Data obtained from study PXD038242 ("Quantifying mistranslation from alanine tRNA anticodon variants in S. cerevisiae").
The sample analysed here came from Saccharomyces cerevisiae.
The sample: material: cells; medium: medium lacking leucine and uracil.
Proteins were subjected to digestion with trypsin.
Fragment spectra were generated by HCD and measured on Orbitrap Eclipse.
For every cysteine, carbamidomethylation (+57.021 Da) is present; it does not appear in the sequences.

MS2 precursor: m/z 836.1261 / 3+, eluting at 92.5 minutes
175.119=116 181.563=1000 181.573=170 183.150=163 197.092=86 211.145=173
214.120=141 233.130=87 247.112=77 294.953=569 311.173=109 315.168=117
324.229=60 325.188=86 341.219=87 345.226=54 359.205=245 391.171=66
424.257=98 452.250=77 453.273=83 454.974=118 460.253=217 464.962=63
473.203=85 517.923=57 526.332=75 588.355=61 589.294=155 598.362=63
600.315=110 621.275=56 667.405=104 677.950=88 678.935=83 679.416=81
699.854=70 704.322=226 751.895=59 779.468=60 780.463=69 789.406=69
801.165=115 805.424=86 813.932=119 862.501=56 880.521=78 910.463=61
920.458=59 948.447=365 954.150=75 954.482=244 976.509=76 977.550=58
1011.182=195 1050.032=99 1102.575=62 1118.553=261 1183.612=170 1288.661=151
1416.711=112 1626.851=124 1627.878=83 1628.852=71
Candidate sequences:
1. VNPLIELTPIQK[+42.0106]K[+42.0106]IMDETPSR, 0.90
Mods: acetylation on K12 and acetylation on K13; Molecular formula: C111H188N28O35S; Error: +2.1 ppm; Explained intensity: 40%; Bonds covered: 14 of 20; Protein's organism: Saccharomyces cerevisiae; Order not fixed by the main ion series: V1-N2, I5-L7, P9-I10, I14-M15, P19-S20
Labelled peaks: 175.119 y1 | 197.092 b2-NH3 | 214.120 b2 | 311.173 b3 | 324.229 int. PLI | 325.188 int. NPL | 359.205 y3 | 424.257 b4 | 453.273 int. PLIE | 460.253 y4 | 589.294 y5 | 667.405 int. PLIELT | 679.416 int. PIQK[+42.0106]K[+42.0106] | 699.854 y11-H2O(2+) | 704.322 y6 | 779.468 b7 | 805.424 y13-NH3(2+) | 813.932 y13(2+) | 862.501 b8-H2O | 880.521 b8 | 948.447 y8 | 976.509 y16-H2O(2+) | 1118.553 y9 | 1288.661 y10 | 1416.711 y11 | 1626.851 y13